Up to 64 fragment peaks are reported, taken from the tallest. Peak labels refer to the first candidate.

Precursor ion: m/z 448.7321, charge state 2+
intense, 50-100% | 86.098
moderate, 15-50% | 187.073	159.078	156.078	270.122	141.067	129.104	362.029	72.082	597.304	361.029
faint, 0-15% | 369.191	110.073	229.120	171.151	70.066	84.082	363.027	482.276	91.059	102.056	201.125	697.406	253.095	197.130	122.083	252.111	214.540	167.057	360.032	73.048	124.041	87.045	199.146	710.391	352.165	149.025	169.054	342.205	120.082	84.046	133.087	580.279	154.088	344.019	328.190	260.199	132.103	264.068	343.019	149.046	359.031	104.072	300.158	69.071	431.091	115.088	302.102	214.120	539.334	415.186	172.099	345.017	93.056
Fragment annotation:
- imm(V), 72.082
- imm(E-H2O), 84.046
- imm(L/I), 86.098
- imm(E), 102.056
- imm(H), 110.073
- y1+, 156.078
- a2+, 159.078
- b2+, 187.073
- ID-CO internal, 201.125
- VN internal, 214.120
- ID internal, 229.120
- y2-H2O+, 252.111
- y2-NH3+, 253.095
- y2+, 270.122
- b3+, 300.158
- DIV internal, 328.190
- IDI internal, 342.205
- y3-NH3+, 352.165
- y3+, 369.191
- b4+, 415.186
- y4+, 482.276
- y5-NH3+, 580.279
- y5+, 597.304
- y6+, 710.391
Sequences that fit:
#1 GEIDIVNH [very high, 99%]
PTMs: none | Calculated monoisotopic mass: 895.4399 Da | Matched intensity: 62% | Bond coverage: 6 of 7 | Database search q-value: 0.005 | Taxon: Homo sapiens | Measured neutral mass: 895.450 Da | Stretches of unproven order: G1-E2

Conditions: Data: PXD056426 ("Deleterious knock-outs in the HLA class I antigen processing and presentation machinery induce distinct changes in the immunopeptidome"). Organism of origin: Homo sapiens. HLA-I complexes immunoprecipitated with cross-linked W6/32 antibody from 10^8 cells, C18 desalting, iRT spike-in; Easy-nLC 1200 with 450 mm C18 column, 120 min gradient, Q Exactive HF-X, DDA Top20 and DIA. The sample: strain: HAP1; material: cultured cells; extract: HLA class I immunopeptides (W6/32 immunoprecipitation). The peptides were not produced by a protease digestion step. Fragmentation = HCD.